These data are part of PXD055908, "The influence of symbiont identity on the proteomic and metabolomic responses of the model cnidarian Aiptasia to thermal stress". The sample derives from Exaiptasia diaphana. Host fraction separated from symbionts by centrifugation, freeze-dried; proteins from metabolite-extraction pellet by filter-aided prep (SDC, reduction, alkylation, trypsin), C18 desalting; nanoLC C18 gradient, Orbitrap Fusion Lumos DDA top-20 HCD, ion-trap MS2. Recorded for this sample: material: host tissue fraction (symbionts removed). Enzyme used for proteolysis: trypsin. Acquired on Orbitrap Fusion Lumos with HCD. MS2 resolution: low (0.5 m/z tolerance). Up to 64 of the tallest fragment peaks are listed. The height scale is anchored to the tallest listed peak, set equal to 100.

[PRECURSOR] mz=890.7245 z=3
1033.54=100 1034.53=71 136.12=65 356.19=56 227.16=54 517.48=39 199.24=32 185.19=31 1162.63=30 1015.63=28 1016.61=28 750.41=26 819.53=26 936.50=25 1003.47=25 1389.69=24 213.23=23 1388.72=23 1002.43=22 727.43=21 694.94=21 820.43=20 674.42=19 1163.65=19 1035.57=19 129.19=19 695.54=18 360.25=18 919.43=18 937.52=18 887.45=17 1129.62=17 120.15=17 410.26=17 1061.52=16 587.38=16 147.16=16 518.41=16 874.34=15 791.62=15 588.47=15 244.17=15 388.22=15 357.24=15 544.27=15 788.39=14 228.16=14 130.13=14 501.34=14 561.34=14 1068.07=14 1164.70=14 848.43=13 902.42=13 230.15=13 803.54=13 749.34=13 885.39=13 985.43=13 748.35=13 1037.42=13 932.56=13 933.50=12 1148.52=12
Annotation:
immonium Y 136.12
y1 147.16
b2 230.15
y3 360.25
y9^2 517.48
y5 587.38
y12^2 694.94
y6 750.41
b15^2 819.53
b17-H2O^2 887.45
b9-NH3 902.42
b9 919.43
y8 936.50
y8 13C 937.52
b10-H2O 1002.43
y9 1033.54
y9 13C 1034.53
y10 1162.63
y10 13C 1163.65
y12 1388.72
y12 13C 1389.69
First choice: DNGDGSC[+57.0215]NVTYVPEEPGEYNINVK
Chance of being right: 0.90
Formula: C112H168N30O44S; Calculated monoisotopic mass: 2669.1551 Da; Error: -1.3 ppm; Explained intensity: 44%; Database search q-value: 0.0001; Neutral mass: 2669.152 Da